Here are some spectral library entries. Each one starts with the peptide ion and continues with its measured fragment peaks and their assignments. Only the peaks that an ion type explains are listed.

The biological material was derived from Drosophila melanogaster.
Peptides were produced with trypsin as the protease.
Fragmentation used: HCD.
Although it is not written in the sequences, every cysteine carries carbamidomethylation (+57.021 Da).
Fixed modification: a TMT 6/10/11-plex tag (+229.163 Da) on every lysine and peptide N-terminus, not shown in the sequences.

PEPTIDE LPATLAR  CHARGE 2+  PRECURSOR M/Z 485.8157
112.0872 79 imm. R-17
157.1084 19 y1-18
158.0928 164 y1-17
175.1194 568 y1
229.1301 78 y2-17
230.1707 999 whole tag
246.1569 34 y2
252.1348 83 int(PAT-18)
270.1454 172 int(PAT)
315.2600 275 a1
342.2150 32 y3-17
343.2551 308 b1
359.2412 20 y3
383.2301 56 int(PATL)
440.3089 17 b2
443.2626 20 y4-17
454.2680 33 int(PATLA)
460.2888 26 y4
483.3506 20 a3
511.3456 118 b3
531.3262 36 y5
584.3983 43 a4
594.3829 80 b4-18
611.3522 76 y6-17
612.3933 225 b4
628.3793 419 y6
697.4821 45 a5
725.4784 79 b5
How sure: 0.99

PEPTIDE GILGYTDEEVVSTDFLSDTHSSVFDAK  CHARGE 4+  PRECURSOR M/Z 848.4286
110.0716 442 imm. H
120.0811 591 imm. F
136.0760 800 imm. Y
159.1133 51 int(VS-28)
171.0768 166 int(ST-18)
183.1133 58 int(LS-18)
187.1082 133 int(VS)
189.0873 112 int(ST)
199.0720 72 int(TD-18)
201.1239 150 int(LS)
217.0824 497 int(TD)
225.0986 94 int(HS)
229.1188 87 int(EV)
230.1705 452 whole tag
233.1653 74 int(FL-28)
235.1082 120 int(DF-28)
239.1144 131 int(TH)
241.0824 131 int(EE-18)
245.0773 417 int(DE)
259.0931 260 int(EE)
261.1602 73 int(FL)
263.1030 107 int(DF)
286.1042 150 int(STD-18)
287.1923 98 b1
304.1149 300 int(STD)
326.1470 59 int(THS)
328.1147 51 int(TDE-18)
346.1251 169 int(TDE)
356.1098 79 int(DEE-18)
364.1511 95 int(TDF)
372.2816 161 a2
374.1200 150 int(DEE)
376.1874 48 int(DFL)
376.2766 363 y1
400.2768 375 b2
403.1826 58 int(VSTD)
413.1790 71 int(THSS)
441.1741 79 int(SDTH)
447.3140 974 y2
451.1835 113 int(STDF)
475.1678 57 int(TDEE)
485.3667 66 a3
513.3613 537 b3
551.3000 61 y8-18^2
560.3046 114 y8^2
562.3414 420 y3
570.3829 993 b4
610.8285 63 y9^2
702.8527 48 y11-18^2
705.4523 257 a5
709.4100 598 y4
711.8582 103 y11^2
733.4469 950 b5
768.4018 64 y12^2
806.5001 64 a6
808.4794 243 y5
816.4817 65 b6-18
834.4944 498 b6
841.9354 80 y13^2
895.5113 438 y6
899.4482 48 y14^2
899.9533 59 y14^2 isotope
949.5220 901 b7
949.9747 60 y15^2
964.5356 70 y7-18
982.5451 640 y7
993.4872 111 y16^2
1043.0250 55 y17^2
1043.5265 81 y17^2 isotope
1050.5699 94 a8
1078.5649 546 b8
1119.6038 255 y8
1179.6128 193 a9
1207.6079 999 b9
1220.6537 118 y9
1306.6759 215 b10
1335.6777 80 y10
1422.7106 180 y11
How sure: 0.99

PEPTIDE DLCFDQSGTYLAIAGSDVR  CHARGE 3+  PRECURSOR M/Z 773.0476
101.0715 37 imm. Q
112.0872 32 imm. R-17
120.0810 444 imm. F
133.0430 59 imm. C(cam)
136.0758 651 imm. Y
141.0657 37 int(GT-18)
157.1335 90 int(LA-28)
158.0925 152 y1-17
159.0764 51 int(GT)
175.1190 415 y1
185.1285 102 int(LA)
198.0874 60 int(QS-18)
216.0981 39 int(QS)
230.1701 193 whole tag
235.1079 32 int(FD-28)
237.1232 63 int(TY-28)
242.0771 47 int(GSD-18)
244.0926 72 int(DQ)
249.1597 60 int(YL-28)
257.1606 83 y2-17
260.0878 52 int(GSD)
263.1025 112 int(FD)
265.1179 40 int(TY)
274.1873 999 y2
277.1542 52 int(YL)
313.1142 65 int(DQS-18)
313.1861 26 int(AIAG)
331.1246 85 int(DQS)
345.1969 253 b1
348.1913 42 int(YLA)
430.2861 89 a2
458.2809 286 b2
533.2678 140 y5
590.3176 136 a3
604.3052 168 y6
618.3120 532 b3
717.3884 117 y7
737.3853 58 a4
765.3799 129 b4
788.4264 152 y8
880.4075 395 b5
901.5111 42 y9
980.4745 29 a6
1008.4662 109 b6
1064.5723 28 y10
1235.5564 88 b9-18
How sure: 0.99

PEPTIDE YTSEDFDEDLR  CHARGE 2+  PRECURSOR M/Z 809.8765
112.0873 87 imm. R-17
120.0810 999 imm. F
136.0760 844 imm. Y
158.0927 196 y1-17
175.1193 847 y1
230.1704 680 whole tag
271.1769 58 y2-17
288.2034 455 y2
393.2349 65 b1
532.2739 57 y4
710.3595 64 b4
794.3715 80 y6
825.3834 106 b5
1331.5522 102 b9
How sure: 0.98

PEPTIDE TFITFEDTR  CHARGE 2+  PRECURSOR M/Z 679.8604
112.0874 38 imm. R-17
120.0810 338 imm. F
157.1082 32 y1-18
158.0924 225 y1-17
175.1190 374 y1
189.0874 28 int(DT-28)
217.0820 27 int(DT)
221.1286 138 int(TF-28)
230.1703 285 whole tag
233.1648 59 int(FI-28)
245.0767 27 int(ED)
249.1236 105 int(TF)
258.1563 29 y2-18
259.1400 122 y2-17
261.1602 23 int(FI)
276.1666 999 y2
277.1182 30 int(FE)
303.2226 129 a1
331.2175 232 b1
344.1969 41 int(FIT-18)
362.2074 24 int(FIT)
391.1934 27 y3
450.2913 119 a2
478.2859 222 b2
563.3757 81 a3
591.3699 145 b3
664.4232 24 a4
674.4075 55 b4-18
692.4183 99 b4
839.4900 30 b5
How sure: 0.99

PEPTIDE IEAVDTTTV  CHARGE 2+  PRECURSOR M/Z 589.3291
118.0864 100 y1
143.1180 11 int(AV-28)
171.1129 13 int(AV)
175.1080 79 int(TT-28)
185.0923 273 int(TT-18)
189.0870 26 int(DT-28)
199.0715 78 int(DT-18)
201.0871 10 int(EA)
201.1236 82 y2-18
203.1029 56 int(TT)
215.1030 44 int(VD)
217.0822 24 int(DT)
219.1342 296 y2
230.1702 199 whole tag
286.1405 31 int(AVD)
315.2594 102 a1
343.2547 176 b1
444.3028 58 a2
472.2981 455 b2
515.3402 107 a3
525.3245 23 b3-18
543.3354 999 b3
614.4088 109 a4
624.3917 22 b4-18
642.4039 478 b4
757.4310 917 b5
830.4838 48 a6
840.4685 173 b6-18
858.4786 113 b6
931.5306 23 a7
941.5158 99 b7-18
959.5296 19 b7
1042.5630 14 b8-18
How sure: 0.99